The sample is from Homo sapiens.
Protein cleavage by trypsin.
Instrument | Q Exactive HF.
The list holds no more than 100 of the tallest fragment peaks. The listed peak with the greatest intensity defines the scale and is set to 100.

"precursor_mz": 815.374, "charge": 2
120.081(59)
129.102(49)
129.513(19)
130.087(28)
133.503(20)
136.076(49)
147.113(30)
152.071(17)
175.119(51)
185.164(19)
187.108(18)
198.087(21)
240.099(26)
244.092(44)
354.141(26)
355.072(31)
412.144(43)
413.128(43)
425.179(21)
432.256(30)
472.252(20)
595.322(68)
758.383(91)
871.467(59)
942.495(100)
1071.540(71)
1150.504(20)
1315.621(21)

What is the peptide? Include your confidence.
QDADEEALYYTGVR
Confidence: 0.99

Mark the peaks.
imm(Y) 136.076, y1 175.119, b2 244.092, b4-H2O 412.144, b4-NH3 413.128, y4 432.256, y5 595.322, y6 758.383, y7 871.467, y8 942.495, y9 1071.540, y11 1315.621

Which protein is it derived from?
Matrix-remodeling-associated protein 5 (MXRA5, Q9NR99), residues 409 to 422.

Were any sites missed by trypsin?
Count: 0.